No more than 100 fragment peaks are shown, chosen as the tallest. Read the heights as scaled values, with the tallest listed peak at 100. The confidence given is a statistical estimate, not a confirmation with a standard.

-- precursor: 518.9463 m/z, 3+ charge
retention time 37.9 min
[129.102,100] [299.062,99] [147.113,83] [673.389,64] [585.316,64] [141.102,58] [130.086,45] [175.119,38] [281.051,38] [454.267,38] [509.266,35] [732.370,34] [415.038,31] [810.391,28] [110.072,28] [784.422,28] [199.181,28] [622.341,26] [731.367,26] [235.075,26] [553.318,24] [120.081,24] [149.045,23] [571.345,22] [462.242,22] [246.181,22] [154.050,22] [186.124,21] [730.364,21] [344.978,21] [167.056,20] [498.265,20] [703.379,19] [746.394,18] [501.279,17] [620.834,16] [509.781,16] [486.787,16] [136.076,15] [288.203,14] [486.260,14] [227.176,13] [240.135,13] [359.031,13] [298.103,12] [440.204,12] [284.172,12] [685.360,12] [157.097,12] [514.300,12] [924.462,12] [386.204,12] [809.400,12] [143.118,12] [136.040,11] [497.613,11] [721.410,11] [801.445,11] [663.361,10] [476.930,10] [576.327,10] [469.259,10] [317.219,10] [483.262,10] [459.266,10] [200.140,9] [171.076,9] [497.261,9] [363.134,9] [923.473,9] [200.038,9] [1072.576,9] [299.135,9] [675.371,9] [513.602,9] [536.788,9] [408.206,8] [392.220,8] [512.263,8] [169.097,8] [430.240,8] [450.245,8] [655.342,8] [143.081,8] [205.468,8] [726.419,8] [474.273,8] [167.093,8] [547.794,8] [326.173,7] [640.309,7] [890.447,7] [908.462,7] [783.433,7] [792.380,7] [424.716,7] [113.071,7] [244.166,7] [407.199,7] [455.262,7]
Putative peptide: (cam)-KEAPPM(ox)EKPEVVK (45%); or K(cam)EAPPM(ox)EKPEVVK (45%)
The peaks do not settle the modification site.
Taxon: Homo sapiens
Fragment assignments, assuming the first:
ion	m/z
y1-H2O	129.102
y1-NH3	130.086
y1	147.113
b1	186.124
y2	246.181
b3	386.204
a4	455.262
b4	483.262
precursor-CH4SO+++	497.613
y9++	536.788
y10-CH4SO++	553.318
y5	571.345
y10++	585.316
y11++	620.834
y12++	685.360
y9	1072.576

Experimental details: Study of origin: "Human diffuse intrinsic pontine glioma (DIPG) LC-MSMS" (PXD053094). The sample material stems from Homo sapiens. Whole-cell lysates of DIPG cells immunoprecipitated with anti-Flag affinity gel, eluates run on SDS-PAGE, Coomassie-stained bands excised, in-gel digested and analysed by LC-MS/MS on a Q Exactive HF; database search against human UniProt at 1% FDR. Sample conditions: material: anti-Flag immunoprecipitate from whole-cell lysate; extract: Flag affinity pull-down, SDS-PAGE gel bands. The digestion used trypsin. Instrument: Q Exactive HF, HCD.